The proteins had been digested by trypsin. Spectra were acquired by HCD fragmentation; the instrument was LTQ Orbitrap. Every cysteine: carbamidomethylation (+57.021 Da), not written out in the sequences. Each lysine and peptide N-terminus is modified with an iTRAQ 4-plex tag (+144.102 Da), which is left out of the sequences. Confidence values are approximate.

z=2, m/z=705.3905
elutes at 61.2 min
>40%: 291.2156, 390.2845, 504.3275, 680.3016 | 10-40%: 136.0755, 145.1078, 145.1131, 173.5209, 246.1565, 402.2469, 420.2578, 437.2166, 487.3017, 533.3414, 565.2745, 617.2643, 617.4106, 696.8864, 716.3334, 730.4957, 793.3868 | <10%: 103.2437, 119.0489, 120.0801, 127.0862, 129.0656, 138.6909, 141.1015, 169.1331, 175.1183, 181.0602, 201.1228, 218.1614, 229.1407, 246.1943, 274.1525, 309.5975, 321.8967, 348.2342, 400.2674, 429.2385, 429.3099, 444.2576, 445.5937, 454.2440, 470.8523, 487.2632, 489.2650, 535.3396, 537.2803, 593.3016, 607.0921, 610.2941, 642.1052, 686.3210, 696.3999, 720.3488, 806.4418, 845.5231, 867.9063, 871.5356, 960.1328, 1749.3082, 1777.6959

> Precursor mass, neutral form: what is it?
The m/z less the proton mass (1.00728), all multiplied by 2, is 1408.766 Da.

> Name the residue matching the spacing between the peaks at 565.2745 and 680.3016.
Spacing 115.0271 -> aspartate (D), residue mass 115.0269.

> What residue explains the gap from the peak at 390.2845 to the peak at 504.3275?
That is a gap of 114.0430, so it matches asparagine (N) (residue mass 114.0429).

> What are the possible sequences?
EYQDLLNVK [99%]

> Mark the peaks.
m/z 291.2156: y1
m/z 390.2845: y2
m/z 504.3275: y3
m/z 617.4106: y4
m/z 730.4957: y5
m/z 845.5231: y6
m/z 274.1525: b1
m/z 437.2166: b2
m/z 565.2745: b3
m/z 680.3016: b4
m/z 793.3868: b5
m/z 246.1565: a1
m/z 537.2803: a3
m/z 696.3999: p-H2O 2+
m/z 696.8864: p-NH3 2+
m/z 136.0755: immonium Y

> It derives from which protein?
Alpha-internexin (INA, Q16352), residues 378 to 386; the same sequence is also encoded elsewhere (other genes: 6).

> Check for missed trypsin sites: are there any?
The peptide contains none.

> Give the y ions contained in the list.
y1, y2, y3, y4, y5 and y6.